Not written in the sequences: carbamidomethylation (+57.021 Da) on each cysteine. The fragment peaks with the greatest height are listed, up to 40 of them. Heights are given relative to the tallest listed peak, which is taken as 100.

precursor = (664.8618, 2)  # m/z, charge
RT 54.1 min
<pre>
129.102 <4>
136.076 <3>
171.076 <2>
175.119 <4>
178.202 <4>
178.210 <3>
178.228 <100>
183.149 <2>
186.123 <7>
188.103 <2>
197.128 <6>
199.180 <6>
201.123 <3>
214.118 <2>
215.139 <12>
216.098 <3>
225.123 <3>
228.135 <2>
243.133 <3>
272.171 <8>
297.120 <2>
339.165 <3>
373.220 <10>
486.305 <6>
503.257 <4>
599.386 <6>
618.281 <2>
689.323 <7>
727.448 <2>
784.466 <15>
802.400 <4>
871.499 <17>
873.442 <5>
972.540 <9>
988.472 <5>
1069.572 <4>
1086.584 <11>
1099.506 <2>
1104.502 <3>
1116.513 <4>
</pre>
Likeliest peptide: ELNTSGQLLTPR (99%)
PTMs: none
Formula: C56H97N17O20
Theoretical neutral mass: 1327.7096 Da
Precursor mass error: -0.4 ppm
Bonds covered: 10 of 11
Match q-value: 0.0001
Neutral mass: 1327.709 Da
Interpreted peaks: 175.119 = y1; 215.139 = a2; 225.123 = b2-18; 243.133 = b2; 272.171 = y2; 339.165 = b3-18; 373.220 = y3; 486.305 = y4; 599.386 = y5; 727.448 = y6; 784.466 = y7; 871.499 = y8; 972.540 = y9; 1069.572 = y10-17; 1086.584 = y10

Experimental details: Species: Arabidopsis thaliana. Digested with trypsin. Fragmented by HCD.